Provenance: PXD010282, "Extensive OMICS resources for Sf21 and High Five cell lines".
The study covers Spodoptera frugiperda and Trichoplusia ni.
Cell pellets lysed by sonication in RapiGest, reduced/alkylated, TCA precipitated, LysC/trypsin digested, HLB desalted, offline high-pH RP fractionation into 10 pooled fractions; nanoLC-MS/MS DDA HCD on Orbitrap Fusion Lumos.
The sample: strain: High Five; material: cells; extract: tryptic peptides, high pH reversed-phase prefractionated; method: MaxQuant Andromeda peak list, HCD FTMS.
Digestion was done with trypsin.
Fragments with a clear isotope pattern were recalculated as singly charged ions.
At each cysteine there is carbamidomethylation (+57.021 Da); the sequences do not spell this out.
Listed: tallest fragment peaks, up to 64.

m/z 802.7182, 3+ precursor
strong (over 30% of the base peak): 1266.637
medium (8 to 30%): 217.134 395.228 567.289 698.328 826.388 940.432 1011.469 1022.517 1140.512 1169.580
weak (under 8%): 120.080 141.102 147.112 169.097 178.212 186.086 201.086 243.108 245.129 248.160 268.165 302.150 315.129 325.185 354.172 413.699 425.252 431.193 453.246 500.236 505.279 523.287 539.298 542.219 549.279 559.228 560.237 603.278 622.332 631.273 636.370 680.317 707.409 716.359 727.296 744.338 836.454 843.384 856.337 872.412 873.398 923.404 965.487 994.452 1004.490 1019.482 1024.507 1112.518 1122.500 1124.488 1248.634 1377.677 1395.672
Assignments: 147.112 y1, 248.160 y2, 395.228 y3, 523.287 y4, 636.370 y5, 707.409 y6, 836.454 y7, 965.487 y8, 1022.517 y9, 1169.580 y10, 1266.637 y11, 1395.672 y12, 169.097 b2, 268.165 b3, 325.185 b4, 453.246 b6, 567.289 b8, 698.328 b9, 826.388 b10, 940.432 b11, 1011.469 b12, 1140.512 b13, 505.279 y4-H2O, 1248.634 y11-H2O, 1377.677 y12-H2O, 549.279 b8-H2O, 680.317 b9-H2O, 923.404 b11-NH3, 1122.500 b13-H2O, 141.102 a2, 425.252 a6, 539.298 a8, 1112.518 a13, 186.086 int. NA, 201.086 int. AE, 217.134 int. PF-CO, 243.108 int. QN, 245.129 int. PF, 302.150 int. PFG, 315.129 int. NAE, 431.193 int. EPFG, 560.237 int. PFGEE, 631.273 int. PFGEEA, 120.080 immonium F
Peptide candidates:
- PAVGGAGGMQNAEPFGEEALQFTK (prob. 99%)
Formula: C105H160N28O35S | Monoisotopic mass: 2405.1322 Da | Precursor mass error: +0.3 ppm | Explained intensity: 89% | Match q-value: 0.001 | Source protein: Staphylococcal nuclease domain-containing protein 1 (LOC113498757, A0A7E5W287) | Protein's organism: Trichoplusia ni | Precursor neutral mass: 2405.133 Da